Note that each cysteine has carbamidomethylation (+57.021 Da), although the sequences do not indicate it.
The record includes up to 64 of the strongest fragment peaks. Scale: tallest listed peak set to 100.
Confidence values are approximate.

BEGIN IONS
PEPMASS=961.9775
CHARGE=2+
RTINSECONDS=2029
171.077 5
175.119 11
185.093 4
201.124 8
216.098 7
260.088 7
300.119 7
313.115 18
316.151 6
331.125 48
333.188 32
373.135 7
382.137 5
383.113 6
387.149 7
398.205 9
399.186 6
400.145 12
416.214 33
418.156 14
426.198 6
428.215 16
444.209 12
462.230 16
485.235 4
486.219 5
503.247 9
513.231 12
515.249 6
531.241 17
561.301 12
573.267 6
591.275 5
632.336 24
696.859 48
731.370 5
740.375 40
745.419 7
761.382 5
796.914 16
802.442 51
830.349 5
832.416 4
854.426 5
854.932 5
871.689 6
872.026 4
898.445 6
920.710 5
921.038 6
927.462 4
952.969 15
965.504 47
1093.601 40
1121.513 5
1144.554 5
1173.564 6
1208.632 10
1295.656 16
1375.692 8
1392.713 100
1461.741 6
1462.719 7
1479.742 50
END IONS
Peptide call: AGSDISPSDKYGLAVEGTR (confident)
Elemental formula: C81H131N23O31 | Calculated mass: 1921.9381 Da | Intensity explained: 85%
Labelled peaks: y1 at 175.119; internal SP at 185.093; internal IS at 201.124; b3 at 216.098; internal GSD at 260.088; internal PSD at 300.119; b4-H2O at 313.115; internal SDI at 316.151; b4 at 331.125; y3 at 333.188; internal SPSD at 387.149; a5 at 416.214; b5-H2O at 426.198; internal PSDK at 428.215; b5 at 444.209; y4 at 462.230; a6 at 503.247; b6-H2O at 513.231; b6 at 531.241; y5 at 561.301; internal PSDKY at 591.275; y6 at 632.336; y13++ at 696.859; b15++ at 731.370; y14++ at 740.375; y7 at 745.419; y15++ at 796.914; y8 at 802.442; b9 at 830.349; y16++ at 854.426; y16++ 13C at 854.932; prec-H2O++ at 952.969; y9 at 965.504; y10 at 1093.601; b11 at 1121.513; y11 at 1208.632; y12 at 1295.656; y13-NH3 at 1375.692; y13 at 1392.713; y14-NH3 at 1462.719; y14 at 1479.742

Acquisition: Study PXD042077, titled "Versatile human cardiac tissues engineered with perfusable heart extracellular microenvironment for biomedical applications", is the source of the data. This one is from Sus scrofa domesticus. The peptides result from digestion with trypsin. The spectra come from Q Exactive HF, and fragmentation was by HCD.